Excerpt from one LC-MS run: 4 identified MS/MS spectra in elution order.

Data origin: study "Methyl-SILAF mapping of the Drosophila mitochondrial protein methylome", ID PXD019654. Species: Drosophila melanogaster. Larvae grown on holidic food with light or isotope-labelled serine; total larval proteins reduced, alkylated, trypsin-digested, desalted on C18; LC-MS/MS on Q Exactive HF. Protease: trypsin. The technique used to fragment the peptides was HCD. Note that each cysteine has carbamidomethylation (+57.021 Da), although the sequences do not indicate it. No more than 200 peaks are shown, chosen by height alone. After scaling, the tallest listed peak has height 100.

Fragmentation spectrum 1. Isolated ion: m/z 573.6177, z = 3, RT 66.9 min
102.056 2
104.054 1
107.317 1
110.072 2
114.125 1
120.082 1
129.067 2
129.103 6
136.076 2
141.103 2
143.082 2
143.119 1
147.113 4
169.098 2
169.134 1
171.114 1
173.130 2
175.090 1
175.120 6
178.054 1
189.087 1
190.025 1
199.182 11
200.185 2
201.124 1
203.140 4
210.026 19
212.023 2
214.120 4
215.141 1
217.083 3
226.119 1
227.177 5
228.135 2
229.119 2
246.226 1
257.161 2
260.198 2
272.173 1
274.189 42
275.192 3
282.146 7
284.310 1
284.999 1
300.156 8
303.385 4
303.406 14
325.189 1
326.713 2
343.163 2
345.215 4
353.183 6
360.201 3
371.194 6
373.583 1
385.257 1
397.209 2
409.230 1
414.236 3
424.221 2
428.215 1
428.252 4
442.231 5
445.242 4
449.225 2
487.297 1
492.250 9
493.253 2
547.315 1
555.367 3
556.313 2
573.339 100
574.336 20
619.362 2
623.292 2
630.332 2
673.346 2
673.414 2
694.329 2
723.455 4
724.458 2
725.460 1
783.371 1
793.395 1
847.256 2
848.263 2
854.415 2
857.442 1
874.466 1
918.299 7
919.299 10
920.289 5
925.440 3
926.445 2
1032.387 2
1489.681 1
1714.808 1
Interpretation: TDVTHTQAAVAMPTM[Oxidation]K selected as M+1
How sure: 0.90
Elemental formula: C71H120N20O25S2
Theoretical neutral mass: 1716.8175 Da
Bond coverage: 7 of 15
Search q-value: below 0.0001
Measured neutral mass: 1717.831 Da (M+1 peak)
Fragment matches:
immonium M	104.054
immonium H	110.072
y1-H2O	129.103
y1	147.113
a2	189.087
b2	217.083
y4-CH4SO	428.252
y4	492.250
y4 iso1	493.253
y5	623.292
y6-CH4SO	630.332
y6	694.329
b7	783.371
y7	793.395
b9	925.440
b9 iso1	926.445

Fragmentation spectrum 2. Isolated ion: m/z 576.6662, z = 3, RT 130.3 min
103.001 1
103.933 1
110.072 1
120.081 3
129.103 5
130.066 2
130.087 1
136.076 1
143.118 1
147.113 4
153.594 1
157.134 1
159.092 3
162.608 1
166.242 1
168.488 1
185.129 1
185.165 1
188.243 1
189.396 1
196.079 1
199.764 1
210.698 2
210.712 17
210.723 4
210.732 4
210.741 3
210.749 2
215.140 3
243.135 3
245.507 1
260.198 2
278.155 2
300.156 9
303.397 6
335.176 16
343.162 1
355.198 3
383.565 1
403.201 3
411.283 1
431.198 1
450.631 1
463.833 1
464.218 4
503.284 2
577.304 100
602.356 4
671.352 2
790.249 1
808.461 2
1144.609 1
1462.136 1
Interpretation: EIVLKGADWIVNEIK selected as M+1
How sure: 0.90
Elemental formula: C80H131N19O23
Theoretical neutral mass: 1725.9665 Da
Bond coverage: 6 of 14
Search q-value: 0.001
Measured neutral mass: 1726.977 Da (M+1 peak)
Fragment matches:
y1-H2O	129.103
y1-NH3	130.087
y1	147.113
immonium W	159.092
a2	215.140
b2	243.135
y2	260.198
y4	503.284
y5	602.356
b8-H2O	808.461
y10	1144.609

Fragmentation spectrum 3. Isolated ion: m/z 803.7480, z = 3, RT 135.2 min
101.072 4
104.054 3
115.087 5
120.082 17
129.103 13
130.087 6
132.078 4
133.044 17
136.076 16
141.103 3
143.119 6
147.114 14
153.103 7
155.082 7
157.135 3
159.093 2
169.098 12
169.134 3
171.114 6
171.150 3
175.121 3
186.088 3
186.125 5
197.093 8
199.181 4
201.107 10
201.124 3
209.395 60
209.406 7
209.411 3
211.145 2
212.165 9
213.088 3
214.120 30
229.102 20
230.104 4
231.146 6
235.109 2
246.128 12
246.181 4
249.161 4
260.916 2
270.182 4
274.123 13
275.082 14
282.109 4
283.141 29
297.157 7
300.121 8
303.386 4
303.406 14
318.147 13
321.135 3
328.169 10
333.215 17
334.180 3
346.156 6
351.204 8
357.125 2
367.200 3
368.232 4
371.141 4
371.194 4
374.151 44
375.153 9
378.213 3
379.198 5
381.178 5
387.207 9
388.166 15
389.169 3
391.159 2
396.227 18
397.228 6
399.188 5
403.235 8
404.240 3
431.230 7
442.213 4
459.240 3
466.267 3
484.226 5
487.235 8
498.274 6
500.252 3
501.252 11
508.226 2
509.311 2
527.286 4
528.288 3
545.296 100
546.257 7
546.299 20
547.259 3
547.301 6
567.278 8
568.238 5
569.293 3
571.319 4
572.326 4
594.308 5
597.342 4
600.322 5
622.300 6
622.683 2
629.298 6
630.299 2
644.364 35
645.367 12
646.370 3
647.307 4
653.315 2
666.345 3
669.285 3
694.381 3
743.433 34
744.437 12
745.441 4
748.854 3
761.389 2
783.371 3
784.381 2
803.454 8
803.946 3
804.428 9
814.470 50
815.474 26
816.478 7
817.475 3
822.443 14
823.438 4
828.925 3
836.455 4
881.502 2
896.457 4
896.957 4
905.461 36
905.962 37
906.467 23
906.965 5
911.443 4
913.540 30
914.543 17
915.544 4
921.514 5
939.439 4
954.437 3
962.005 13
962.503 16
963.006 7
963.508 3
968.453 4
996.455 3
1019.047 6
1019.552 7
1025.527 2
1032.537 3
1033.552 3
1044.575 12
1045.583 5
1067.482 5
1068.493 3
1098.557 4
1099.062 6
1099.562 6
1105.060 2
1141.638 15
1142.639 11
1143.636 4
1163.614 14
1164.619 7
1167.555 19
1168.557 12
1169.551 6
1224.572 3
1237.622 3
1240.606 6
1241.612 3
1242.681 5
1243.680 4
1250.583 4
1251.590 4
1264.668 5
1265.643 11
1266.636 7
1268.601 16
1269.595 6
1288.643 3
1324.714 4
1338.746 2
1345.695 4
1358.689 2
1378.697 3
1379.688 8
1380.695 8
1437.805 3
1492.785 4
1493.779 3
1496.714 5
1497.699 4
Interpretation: VNCILPGYIDTPMVAVVPDSVK with a sodium ion in place of a proton (+21.982 Da) (unlocalised)
How sure: 0.90
Measured neutral mass: 2408.222 Da
Fragment matches:
immonium M	104.054
y1-H2O	129.103
y1-NH3	130.087
immonium C(cam)	133.044
immonium Y	136.076
int(VA-CO)	143.119
y1	147.114
int(PG)	155.082
int(VA)	171.114
a2	186.125
b2-NH3	197.093
int(PM-CO)	201.107
int(LP)	211.145
int(PD)	213.088
b2	214.120
int(PM)	229.102
int(PM) iso1	230.104
int(CI-CO)	246.128
y2	246.181
int(VAV)	270.182
int(CI)	274.123
int(NC)	275.082
int(PDS-H2O)	282.109
int(PDS)	300.121
int(PGY)	318.147
int(PMV)	328.169
y3	333.215
int(GYI)	334.180
a3	346.156
b3-NH3	357.125
b3	374.151
b3 iso1	375.153
int(CIL)	387.207
int(NCI)	388.166
int(NCI) iso1	389.169
int(VPDS)	399.188
int(LPGY)	431.230
a4	459.240
b4	487.235
int(PMVAV)	498.274
int(NCIL)	501.252
y5-H2O	527.286
y5	545.296
y5 iso1	546.299
y5 iso2	547.301
int(PGYID[Cation:Na])	568.238
y11^2	571.319
a5	572.326
int(PMVAVV)	597.342
b5	600.322
y6	644.364
y6 iso1	645.367
y6 iso2	646.370
int(PGYID[Cation:Na]T)	669.285
y7	743.433
y7 iso1	744.437
y7 iso2	745.441
y8	814.470
y8 iso1	815.474
y8 iso2	816.478
y8 iso3	817.475
y17-H2O^2	896.457
y17-H2O^2 iso1	896.957
y17^2	905.461
y17^2 iso1	905.962
y17^2 iso2	906.467
y17^2 iso3	906.965
y9	913.540
y9 iso1	914.543
y9 iso2	915.544
y18^2	962.005
y18^2 iso1	962.503
y18^2 iso2	963.006
y18^2 iso3	963.508
y10	1044.575
y10 iso1	1045.583
y20^2	1098.557
y20^2 iso1	1099.062
y20^2 iso2	1099.562
y11	1141.638
y11 iso1	1142.639
y11 iso2	1143.636
b10	1167.555
b10 iso1	1168.557
b10 iso2	1169.551
a11	1240.606
a11 iso1	1241.612
y12	1242.681
y12 iso1	1243.680
b11-H2O	1250.583
b11-H2O iso1	1251.590
b11	1268.601
b11 iso1	1269.595
y13	1379.688
y13 iso1	1380.695
y14	1492.785
y14 iso1	1493.779

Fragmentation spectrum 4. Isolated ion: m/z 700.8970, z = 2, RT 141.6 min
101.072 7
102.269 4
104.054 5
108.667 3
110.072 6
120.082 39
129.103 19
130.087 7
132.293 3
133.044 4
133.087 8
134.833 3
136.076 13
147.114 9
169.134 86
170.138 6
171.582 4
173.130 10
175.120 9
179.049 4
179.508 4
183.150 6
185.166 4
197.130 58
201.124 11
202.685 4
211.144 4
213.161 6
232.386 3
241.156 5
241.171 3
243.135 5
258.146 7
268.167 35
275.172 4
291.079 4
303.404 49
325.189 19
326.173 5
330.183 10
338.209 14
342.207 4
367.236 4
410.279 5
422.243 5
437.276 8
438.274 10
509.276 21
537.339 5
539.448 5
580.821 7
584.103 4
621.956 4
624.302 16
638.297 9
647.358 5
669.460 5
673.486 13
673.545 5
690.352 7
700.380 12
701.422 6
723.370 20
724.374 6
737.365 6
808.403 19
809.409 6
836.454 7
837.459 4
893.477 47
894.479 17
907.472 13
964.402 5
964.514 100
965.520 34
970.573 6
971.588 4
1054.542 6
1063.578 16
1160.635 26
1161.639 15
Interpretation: [Formyl]-LVPVAGLVDSFQK
How sure: 0.85
Also possible: something else 0.15
Elemental formula: C65H105N15O19
Theoretical neutral mass: 1399.7711 Da
Precursor mass error: +5.9 ppm
Bond coverage: 11 of 12
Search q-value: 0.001
Measured neutral mass: 1399.779 Da
Fragment matches:
immonium Q	101.072
immonium F	120.082
y1-H2O	129.103
y1-NH3	130.087
y1	147.114
a2	213.161
b2	241.156
y2-NH3	258.146
int(PVA)	268.167
y2	275.172
int(PVAG)	325.189
b3	338.209
int(VPVA)	367.236
y3	422.243
b4	437.276
int(PVAGL)	438.274
y4	509.276
int(PVAGLV)	537.339
y11^2	580.821
y5	624.302
y6	723.370
y6 iso1	724.374
y7	836.454
y7 iso1	837.459
y8	893.477
y8 iso1	894.479
y9	964.514
y9 iso1	965.520
y10	1063.578
y11	1160.635
y11 iso1	1161.639